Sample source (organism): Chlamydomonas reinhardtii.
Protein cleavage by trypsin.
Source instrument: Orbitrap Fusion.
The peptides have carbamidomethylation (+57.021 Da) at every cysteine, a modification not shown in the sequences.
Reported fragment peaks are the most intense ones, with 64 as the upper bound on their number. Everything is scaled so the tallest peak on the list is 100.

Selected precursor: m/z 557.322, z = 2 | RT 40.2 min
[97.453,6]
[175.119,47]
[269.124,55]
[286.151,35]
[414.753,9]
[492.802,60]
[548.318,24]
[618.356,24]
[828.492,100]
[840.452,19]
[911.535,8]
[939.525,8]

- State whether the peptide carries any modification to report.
  The answer is no.

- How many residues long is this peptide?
  10 residues in total.

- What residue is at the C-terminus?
  That is arginine (R).

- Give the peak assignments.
  y(1) (175.119); y(6) (618.356); y(8) (828.492); y(8)(2+) (414.753); y(9)(2+) (492.802); b(2) (286.151); b(8) (840.452); b(9) (939.525); b(2)-NH3 (269.124); a(9) (911.535); p-H2O(2+) (548.318)

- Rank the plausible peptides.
  ERPLSGTVVR (99%)

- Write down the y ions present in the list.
  y1, y6, y8 and y9.